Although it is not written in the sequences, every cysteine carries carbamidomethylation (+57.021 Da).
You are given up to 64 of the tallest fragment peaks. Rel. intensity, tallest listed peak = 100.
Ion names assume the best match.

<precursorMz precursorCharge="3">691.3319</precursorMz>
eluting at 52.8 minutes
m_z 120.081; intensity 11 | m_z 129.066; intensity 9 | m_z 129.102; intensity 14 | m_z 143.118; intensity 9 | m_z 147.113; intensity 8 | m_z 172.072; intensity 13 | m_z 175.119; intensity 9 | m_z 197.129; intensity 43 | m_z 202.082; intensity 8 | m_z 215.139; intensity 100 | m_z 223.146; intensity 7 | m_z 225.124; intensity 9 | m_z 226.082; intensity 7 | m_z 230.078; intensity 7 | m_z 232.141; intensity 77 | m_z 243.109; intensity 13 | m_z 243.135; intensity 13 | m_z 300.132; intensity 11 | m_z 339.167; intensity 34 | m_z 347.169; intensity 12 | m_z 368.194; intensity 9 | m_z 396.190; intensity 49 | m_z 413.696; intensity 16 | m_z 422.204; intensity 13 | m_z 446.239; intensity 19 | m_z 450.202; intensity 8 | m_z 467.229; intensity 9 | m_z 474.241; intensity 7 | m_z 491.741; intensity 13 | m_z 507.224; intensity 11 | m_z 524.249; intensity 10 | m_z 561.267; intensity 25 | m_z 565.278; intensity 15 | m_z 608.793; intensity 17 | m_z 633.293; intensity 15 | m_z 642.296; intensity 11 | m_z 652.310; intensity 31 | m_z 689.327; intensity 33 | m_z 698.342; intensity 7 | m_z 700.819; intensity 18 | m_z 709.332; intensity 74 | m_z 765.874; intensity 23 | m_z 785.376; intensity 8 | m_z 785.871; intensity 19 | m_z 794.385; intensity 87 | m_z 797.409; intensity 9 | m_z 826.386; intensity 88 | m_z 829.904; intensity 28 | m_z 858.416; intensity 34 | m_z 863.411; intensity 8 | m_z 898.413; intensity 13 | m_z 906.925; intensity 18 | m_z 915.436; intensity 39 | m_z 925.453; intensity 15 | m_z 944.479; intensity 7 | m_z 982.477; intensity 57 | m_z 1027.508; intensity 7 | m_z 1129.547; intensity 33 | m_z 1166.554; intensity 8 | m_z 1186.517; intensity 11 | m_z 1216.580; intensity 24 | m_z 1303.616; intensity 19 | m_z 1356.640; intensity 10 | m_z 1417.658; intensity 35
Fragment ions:
175.119,y1
232.141,y2
347.169,y3
446.239,y4
561.267,y5
689.327,y6
826.386,y7
413.696,y7(2+)
925.453,y8
982.477,y9
491.741,y9(2+)
1129.547,y10
565.278,y10(2+)
1216.580,y11
608.793,y11(2+)
1303.616,y12
652.310,y12(2+)
1417.658,y13
709.332,y13(2+)
765.874,y14(2+)
794.385,y15(2+)
829.904,y16(2+)
858.416,y17(2+)
915.436,y18(2+)
243.135,b2
700.819,y13-17(2+)
785.376,y15-18(2+)
785.871,y15-17(2+)
906.925,y18-17(2+)
225.124,b2-18
339.167,b3-18
396.190,b4-18
467.229,b5-18
524.249,b6-18
215.139,a2
129.066,int GA
172.072,int NG
202.082,int NS
243.109,int NGA
300.132,int NGAG
120.081,F immonium
Peptide call: EINGAGINSSFGVHQDVDGR (confidence 99%)
PTMs: none
Precursor mass error: +1.0 ppm
Bonds covered: 18 of 19
Neutral mass: 2070.974 Da
Order not fixed by the main ion series: E1-I2

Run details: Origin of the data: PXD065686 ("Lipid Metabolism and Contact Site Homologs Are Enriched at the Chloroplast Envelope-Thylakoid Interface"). This sample is of Lathyrus oleraceus origin. The sample: material: chloroplast membrane fraction; extract: sucrose gradient membrane fraction, in-gel tryptic digest. Digested with trypsin. Instrument of acquisition: Orbitrap Eclipse.